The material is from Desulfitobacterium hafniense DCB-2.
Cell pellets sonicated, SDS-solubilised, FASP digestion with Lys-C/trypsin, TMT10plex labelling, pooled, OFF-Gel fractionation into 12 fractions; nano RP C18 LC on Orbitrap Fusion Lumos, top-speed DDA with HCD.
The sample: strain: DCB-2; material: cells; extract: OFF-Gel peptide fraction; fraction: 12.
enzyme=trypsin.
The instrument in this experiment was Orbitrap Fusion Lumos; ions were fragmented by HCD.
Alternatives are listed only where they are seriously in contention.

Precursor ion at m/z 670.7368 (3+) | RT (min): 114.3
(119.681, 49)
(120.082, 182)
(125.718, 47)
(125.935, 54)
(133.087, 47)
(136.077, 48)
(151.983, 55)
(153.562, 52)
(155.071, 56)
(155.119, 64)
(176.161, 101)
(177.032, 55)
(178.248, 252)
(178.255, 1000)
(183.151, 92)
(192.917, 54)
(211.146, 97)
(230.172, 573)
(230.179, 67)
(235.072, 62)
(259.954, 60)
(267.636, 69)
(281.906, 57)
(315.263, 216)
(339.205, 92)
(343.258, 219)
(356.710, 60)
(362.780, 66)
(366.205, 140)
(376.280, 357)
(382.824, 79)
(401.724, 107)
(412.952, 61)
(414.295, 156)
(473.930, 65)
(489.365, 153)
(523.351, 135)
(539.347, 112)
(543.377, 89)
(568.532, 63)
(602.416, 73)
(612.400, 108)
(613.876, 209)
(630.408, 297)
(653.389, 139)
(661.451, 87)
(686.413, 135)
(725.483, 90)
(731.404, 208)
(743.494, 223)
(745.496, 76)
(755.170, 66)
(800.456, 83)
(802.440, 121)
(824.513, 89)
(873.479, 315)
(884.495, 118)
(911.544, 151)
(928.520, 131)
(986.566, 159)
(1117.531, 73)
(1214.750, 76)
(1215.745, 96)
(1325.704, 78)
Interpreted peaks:
376.280: y1 +K[+229.1629]
489.365: y2 +L
661.451: y4 +TA
824.513: y5 +Y
911.544: y6 +S
414.295: b2 +[+229.1629]-AL
731.404: b5 +P[+15.9949]M[+15.9949]G
802.440: b6 +A
873.479: b7 +A
986.566: b8 +L
543.377: y3-NH3
136.077: Imm-Y
230.172: cleaved tag
Proposed peptide: [+229.1629]-ALP[+15.9949]M[+15.9949]GAALLSYTALK[+229.1629] (moderate)
Neutral mass: 2009.189 Da